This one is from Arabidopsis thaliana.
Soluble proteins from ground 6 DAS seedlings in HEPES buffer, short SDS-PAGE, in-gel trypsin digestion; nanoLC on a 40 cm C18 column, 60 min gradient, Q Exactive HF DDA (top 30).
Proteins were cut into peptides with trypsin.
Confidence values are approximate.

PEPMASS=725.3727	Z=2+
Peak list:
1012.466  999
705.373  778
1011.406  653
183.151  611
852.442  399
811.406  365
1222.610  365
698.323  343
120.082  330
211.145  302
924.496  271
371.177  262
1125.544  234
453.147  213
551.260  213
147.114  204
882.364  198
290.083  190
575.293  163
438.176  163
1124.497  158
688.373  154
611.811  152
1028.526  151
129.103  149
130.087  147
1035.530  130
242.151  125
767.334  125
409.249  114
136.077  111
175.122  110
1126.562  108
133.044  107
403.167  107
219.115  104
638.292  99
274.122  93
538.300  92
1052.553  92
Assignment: GGIPIC(+57.02)FPQFGTR
Confidence in the match: confident
Elemental formula: C66H100N18O17S
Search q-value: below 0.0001
Source protein: glucose-6-phosphate 1-epimerase (At4g23730, A0A1P8B8W1)
Protein positions: 74-86
Observed mass: 1448.731 Da
Interpreted peaks: 120.082 [F immonium], 133.044 [C(cam) immonium], 175.122 [y1], 371.177 [internal PIC(+57.02)], 611.811 [y10²⁺], 705.373 [y6], 852.442 [y7], 1012.466 [y8], 1125.544 [y9], 1222.610 [y10]